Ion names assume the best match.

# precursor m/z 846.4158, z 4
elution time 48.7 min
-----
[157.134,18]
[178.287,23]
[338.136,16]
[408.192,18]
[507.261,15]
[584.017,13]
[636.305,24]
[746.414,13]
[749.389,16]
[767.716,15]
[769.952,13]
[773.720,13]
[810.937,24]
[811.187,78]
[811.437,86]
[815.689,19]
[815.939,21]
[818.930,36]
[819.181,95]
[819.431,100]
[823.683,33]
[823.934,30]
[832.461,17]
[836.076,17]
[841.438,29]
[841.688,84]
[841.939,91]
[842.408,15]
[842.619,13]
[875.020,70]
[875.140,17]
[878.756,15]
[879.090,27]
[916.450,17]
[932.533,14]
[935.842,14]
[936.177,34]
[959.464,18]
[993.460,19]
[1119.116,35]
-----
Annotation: 408.192 -> y4 | 507.261 -> y5 +V | 636.305 -> y6 +E | 749.389 -> y7 +L | 993.460 -> y9 +DE | 773.720 -> b21^3 | 878.756 -> b24^3 +ADE | 916.450 -> b25^3 +L | 959.464 -> b26^3 +E | 879.090 -> b24^3 isotope
Peptide call: DKLAAITDW(+31.99)TAENVHHAIQATADELEVGM(+15.99)GK (less likely)
Observed mass: 3381.634 Da

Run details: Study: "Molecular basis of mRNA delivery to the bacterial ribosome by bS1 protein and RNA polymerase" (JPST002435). The origin of the sample is Escherichia coli. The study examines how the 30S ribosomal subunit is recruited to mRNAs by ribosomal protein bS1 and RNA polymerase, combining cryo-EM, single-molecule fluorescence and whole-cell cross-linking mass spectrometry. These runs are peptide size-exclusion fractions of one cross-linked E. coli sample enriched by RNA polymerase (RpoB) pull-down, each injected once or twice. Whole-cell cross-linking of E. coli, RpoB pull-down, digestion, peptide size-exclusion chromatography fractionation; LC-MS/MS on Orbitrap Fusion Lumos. Conditions of this sample: fraction: peptide SEC fraction 6. The peptides result from digestion with trypsin. Mass spectrometer Orbitrap Fusion Lumos, fragmentation HCD.